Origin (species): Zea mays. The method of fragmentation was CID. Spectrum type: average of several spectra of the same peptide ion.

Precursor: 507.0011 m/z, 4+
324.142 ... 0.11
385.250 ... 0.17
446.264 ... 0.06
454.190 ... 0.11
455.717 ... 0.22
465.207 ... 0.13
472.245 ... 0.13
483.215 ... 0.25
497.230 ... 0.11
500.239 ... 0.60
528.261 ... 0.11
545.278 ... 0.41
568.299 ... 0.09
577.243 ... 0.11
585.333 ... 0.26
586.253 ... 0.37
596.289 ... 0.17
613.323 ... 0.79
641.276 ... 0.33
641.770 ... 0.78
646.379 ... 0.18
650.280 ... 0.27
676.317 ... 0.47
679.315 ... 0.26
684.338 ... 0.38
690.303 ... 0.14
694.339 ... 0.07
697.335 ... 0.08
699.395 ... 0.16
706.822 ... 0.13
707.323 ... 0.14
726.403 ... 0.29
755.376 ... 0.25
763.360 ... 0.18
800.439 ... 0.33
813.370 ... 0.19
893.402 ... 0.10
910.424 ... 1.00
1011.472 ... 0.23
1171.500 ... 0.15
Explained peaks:
y(3)	385.25
y(4)	545.28
y(5)	676.32
y(6)	813.37
y(7)	910.42
y(7)^2+	455.72
y(8)	1011.47
y(9)	1171.50
y(9)^2+	586.25
y(10)^2+	650.28
y(11)^2+	706.82
y(12)^2+	763.36
b(5)	500.24
b(6)	613.32
b(7)	726.40
y(7)-17	893.40
y(8)-18^2+	497.23
y(9)-18^2+	577.24
y(10)-18^2+	641.28
y(10)-17^2+	641.77
b(5)-17	483.22
b(6)-17	596.29
a(5)	472.25
a(6)	585.33
y(11)^2+ M+1	707.32
Peptide: KDGQALLQC(+57.02)TPHMC(+57.02)PIR, probability 0.99
Intensity explained: 76%
Residues the ladder does not order: K1-A5, P15-R17